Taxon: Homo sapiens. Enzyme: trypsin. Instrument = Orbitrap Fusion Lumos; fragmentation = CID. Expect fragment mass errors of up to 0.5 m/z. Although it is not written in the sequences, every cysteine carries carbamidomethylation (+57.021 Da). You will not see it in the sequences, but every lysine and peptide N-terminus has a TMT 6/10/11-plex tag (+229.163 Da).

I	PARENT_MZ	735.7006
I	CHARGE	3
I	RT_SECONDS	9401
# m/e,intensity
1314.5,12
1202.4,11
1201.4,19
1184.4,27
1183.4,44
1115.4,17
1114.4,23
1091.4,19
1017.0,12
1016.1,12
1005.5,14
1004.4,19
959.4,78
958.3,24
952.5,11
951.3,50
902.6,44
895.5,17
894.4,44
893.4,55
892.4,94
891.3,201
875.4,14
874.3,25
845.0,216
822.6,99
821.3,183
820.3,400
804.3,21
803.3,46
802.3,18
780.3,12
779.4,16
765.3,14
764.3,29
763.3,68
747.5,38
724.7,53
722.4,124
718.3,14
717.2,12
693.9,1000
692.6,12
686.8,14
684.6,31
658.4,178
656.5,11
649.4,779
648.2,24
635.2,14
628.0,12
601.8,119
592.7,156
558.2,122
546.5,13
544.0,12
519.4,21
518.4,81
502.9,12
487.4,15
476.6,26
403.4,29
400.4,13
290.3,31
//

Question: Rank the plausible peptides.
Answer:
  GISPYFGYSIAGNMDLDR (prob. 99%)

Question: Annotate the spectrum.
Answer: 290.3: y2, 403.4: y3, 518.4: y4, 649.4: y5, 763.3: y6, 820.3: y7, 891.3: y8, 747.5: b5, 1114.4: b8, 558.2: b8²⁺, 601.8: b9²⁺, 803.3: y7-NH3, 874.3: y8-NH3, 592.7: b9-H2O²⁺ or b9-NH3²⁺, 519.4: y4 M+1, 764.3: y6 M+1, 804.3: y7-NH3 M+1, 821.3: y7 M+1, 875.4: y8-NH3 M+1, 892.4: y8 M+1, 1115.4: b8 M+1